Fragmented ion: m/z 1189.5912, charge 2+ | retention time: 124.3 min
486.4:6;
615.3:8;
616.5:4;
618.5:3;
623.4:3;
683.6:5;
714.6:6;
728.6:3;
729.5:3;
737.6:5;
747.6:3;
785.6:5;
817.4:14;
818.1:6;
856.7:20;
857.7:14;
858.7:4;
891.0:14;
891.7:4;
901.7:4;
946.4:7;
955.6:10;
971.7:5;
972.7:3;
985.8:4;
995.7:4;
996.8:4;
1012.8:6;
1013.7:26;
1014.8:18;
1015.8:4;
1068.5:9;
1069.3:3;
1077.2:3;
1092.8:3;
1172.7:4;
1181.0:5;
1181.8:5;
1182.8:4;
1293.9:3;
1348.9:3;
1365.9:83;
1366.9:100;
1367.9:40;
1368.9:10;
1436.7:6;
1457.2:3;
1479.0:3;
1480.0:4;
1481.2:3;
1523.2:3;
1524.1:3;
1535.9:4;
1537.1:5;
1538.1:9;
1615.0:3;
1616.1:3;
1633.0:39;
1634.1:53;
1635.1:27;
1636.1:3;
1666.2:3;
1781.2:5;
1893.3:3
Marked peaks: 615.3 (y4), 714.6 (y5), 785.6 (y6), 856.7 (y7), 971.7 (y8), 1365.9 (y12), 683.6 (y12++), 1479.0 (y13), 1535.9 (y14), 1633.0 (y15), 817.4 (y15++), 1012.8 (y18++), 1013.7 (b9), 1348.9 (y12-NH3), 1615.0 (y15-H2O), 728.6 (b6-H2O), 729.5 (b6-NH3), 995.7 (b9-H2O), 996.8 (b9-NH3), 1092.8 (b10-H2O), 985.8 (a9), 616.5 (y4 iso1), 857.7 (y7 iso1), 972.7 (y8 iso1), 1014.8 (b9 iso1), 1480.0 (y13 iso1)
Proposed peptides:
1. LLQDEFPGIPSPLDAAVE(+14.02)C(+57.02)HR: 55%
2. LLQDEFPGIPSPLDAAVEC(+57.02)HR(+14.02): 30%
Too few site-determining ions to place the modification firmly.
Protein match: Hemopexin (HPX, P02790) | Residues: 131-151 | Taxon: Homo sapiens

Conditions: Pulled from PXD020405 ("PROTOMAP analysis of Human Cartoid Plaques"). The sample was obtained from Homo sapiens. The sample: material: carotid atherosclerotic plaque tissue; clinical group: carotid atherosclerosis; method: SDS-PAGE in-gel tryptic digest, label-free LC-MS/MS; fraction: gel band 9. Protein digestion was performed with trypsin. Fragmented by CID. The fragment scans are low resolution (about ±0.5 m/z).